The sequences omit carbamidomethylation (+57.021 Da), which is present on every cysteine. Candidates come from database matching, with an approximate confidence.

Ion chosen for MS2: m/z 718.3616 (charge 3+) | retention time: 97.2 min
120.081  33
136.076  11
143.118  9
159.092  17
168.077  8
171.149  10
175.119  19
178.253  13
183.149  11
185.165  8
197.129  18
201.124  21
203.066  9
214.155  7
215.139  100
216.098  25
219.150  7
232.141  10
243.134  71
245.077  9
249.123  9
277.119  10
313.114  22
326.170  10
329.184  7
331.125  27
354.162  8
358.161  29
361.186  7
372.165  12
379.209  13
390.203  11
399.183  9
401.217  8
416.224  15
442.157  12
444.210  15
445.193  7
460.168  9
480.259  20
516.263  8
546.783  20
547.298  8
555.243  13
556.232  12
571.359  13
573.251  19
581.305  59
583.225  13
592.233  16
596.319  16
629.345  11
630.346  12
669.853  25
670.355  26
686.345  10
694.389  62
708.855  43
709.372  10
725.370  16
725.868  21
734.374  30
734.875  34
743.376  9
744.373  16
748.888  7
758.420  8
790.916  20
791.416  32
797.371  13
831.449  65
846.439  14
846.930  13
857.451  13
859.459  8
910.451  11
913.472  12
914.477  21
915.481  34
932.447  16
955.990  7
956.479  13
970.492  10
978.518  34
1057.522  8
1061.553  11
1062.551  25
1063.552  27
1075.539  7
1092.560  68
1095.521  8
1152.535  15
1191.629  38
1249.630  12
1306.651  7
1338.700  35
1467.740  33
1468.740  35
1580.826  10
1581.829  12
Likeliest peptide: LEDSQIEFVNFHLTTFGR
Assignment confidence: 0.99
Mods: none
Molecular formula: C98H145N25O30
Monoisotopic mass: 2152.0589 Da
Precursor error: +1.9 ppm
Intensity explained: 65%
Backbone bonds with an ion: 16 of 17
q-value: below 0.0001
Stretches of unproven order: L1-E2
Identified fragments:
175.119: y1
232.141: y2
379.209: y3
480.259: y4
581.305: y5
694.389: y6
831.449: y7
416.224: y7^2
978.518: y8
1092.560: y9
546.783: y9^2
1191.629: y10
596.319: y10^2
1338.700: y11
669.853: y11^2
1467.740: y12
734.374: y12^2
1580.826: y13
790.916: y13^2
243.134: b2
358.161: b3
445.193: b4
573.251: b5
1075.539: y9-NH3
725.370: y12-H2O^2
846.439: y14-NH3^2
555.243: b5-H2O
797.371: b7-H2O
215.139: a2
203.066: internal DS
216.098: internal SQ
245.077: internal ED
249.123: internal TF
277.119: internal EF
313.114: internal DSQ-H2O
329.184: internal SQI
331.125: internal DSQ
361.186: internal FVN
390.203: internal IEF
444.210: internal DSQI
460.168: internal EDSQ
120.081: imm F
670.355: y11^2 M+1
725.868: y12-H2O^2 M+1
734.875: y12^2 M+1
791.416: y13^2 M+1
1468.740: y12 M+1
1581.829: y13 M+1

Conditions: The analysed material came from Moorella thermoacetica ATCC 39073. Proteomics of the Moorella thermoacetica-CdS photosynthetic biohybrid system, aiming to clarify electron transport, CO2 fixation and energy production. Conditions of this sample: strain: ATCC 39073. Peptides were generated by digestion with trypsin. Recorded with HCD fragmentation (instrument: Orbitrap Fusion Lumos).